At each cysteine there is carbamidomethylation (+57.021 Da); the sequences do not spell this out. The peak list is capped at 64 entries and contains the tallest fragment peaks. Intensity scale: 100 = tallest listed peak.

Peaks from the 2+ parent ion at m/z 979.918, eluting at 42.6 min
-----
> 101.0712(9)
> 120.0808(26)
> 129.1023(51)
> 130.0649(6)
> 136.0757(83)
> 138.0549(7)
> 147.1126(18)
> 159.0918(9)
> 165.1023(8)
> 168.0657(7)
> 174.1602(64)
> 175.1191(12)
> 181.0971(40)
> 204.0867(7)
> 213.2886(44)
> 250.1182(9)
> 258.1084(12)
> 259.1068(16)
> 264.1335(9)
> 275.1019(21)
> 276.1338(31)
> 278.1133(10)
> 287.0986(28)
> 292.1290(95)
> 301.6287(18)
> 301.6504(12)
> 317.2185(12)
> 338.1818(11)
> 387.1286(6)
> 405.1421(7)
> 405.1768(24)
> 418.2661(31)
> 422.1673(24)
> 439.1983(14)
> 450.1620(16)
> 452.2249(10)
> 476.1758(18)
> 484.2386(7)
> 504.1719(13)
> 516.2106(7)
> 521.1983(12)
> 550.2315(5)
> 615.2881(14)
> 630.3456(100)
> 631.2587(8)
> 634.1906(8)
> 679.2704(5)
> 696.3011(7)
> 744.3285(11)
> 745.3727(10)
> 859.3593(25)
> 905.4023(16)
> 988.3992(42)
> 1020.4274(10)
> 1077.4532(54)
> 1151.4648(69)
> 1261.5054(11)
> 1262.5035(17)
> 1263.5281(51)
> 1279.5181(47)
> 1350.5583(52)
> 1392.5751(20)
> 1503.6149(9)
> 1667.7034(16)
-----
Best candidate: YQFQEWGDCDPDTGLK (0.99)
Modifications: only the fixed ones
Share of listed intensity explained: 53%
Bonds covered: 12 of 15
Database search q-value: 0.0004
From protein: Pleiotrophin-A (ptn-a, P48532)
Location: 95-110
Measured neutral mass: 1957.821 Da
What each peak is: immonium Q at 101.0712 | immonium F at 120.0808 | y1-H2O at 129.1023 | immonium Y at 136.0757 | y1 at 147.1126 | immonium W at 159.0918 | internal-QE at 258.1084 | a2 at 264.1335 | b2-NH3 at 275.1019 | internal-QF at 276.1338 | b2 at 292.1290 | y3 at 317.2185 | internal-FQE at 405.1768 | y4 at 418.2661 | b3-NH3 at 422.1673 | b3 at 439.1983 | internal-PDTGL at 484.2386 | b4-NH3 at 550.2315 | y6 at 630.3456 | b5-NH3 at 679.2704 | b5 at 696.3011 | y7 at 745.3727 | y8 at 905.4023 | y9 at 1020.4274 | y10 at 1077.4532 | y11 at 1263.5281 | y12 at 1392.5751 | y13-NH3 at 1503.6149 | y14 at 1667.7034

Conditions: In terms of species, the sample is from Xenopus laevis. The study characterises the protein composition of calvaria (frontoparietal) bone from metamorphic Xenopus laevis tadpoles, to compare variation between sister proteins produced by gene duplication. Bone matrix proteins were extracted sequentially with guanidine (E1) and then EDTA (E2) and analysed by shotgun proteomics. Experimental condition: material: calvaria bone (frontoparietal); time: stage NF60 (metamorphic tadpole). The peptides result from digestion with trypsin. Fragmentation: HCD; instrument: Q Exactive HF-X.